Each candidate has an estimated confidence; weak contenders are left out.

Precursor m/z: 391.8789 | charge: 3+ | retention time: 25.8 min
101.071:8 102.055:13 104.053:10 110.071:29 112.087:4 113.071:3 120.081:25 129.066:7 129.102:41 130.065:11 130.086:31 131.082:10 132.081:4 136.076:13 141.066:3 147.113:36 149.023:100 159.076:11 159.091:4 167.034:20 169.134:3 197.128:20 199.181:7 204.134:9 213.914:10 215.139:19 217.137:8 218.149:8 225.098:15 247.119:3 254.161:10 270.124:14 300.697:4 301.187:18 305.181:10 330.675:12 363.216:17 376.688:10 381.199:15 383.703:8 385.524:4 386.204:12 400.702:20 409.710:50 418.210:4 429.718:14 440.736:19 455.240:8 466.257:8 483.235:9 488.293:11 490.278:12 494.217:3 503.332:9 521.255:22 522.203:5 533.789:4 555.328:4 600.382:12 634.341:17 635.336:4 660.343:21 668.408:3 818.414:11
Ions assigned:
y8++: 409.71
y1-H2O: 129.10
y1: 147.11
y1-NH3: 130.09
y6: 660.34
y8-H2O++: 400.70
a2: 215.14
y7++: 381.20
a1: 102.06
y6++: 330.68
parent-NH3+++: 386.20
y4: 488.29
y8: 818.41
y2: 218.15
y9++: 466.26
immonium R-NH3: 112.09
Suggested sequence: ELLGTGDNRAK
Estimated probability: 0.98
Molecular formula: C48H84N16O18; Calculated mass: 1172.6149 Da; Intensity explained: 35%; Backbone bonds with an ion: 7 of 10; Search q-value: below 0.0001; Protein: Proenkephalin-A (Penk, P22005); Location: 159-169; Species: Mus musculus; Measured neutral mass: 1172.615 Da

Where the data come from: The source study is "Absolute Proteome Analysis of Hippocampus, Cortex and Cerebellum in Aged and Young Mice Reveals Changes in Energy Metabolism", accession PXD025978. The sample analysed here came from Mus musculus. The sample: strain: C57BL/10J; extract: SDS lysate, MED FASP LysC and trypsin digest. The sample was digested using trypsin. Instrument: Q Exactive HF, HCD.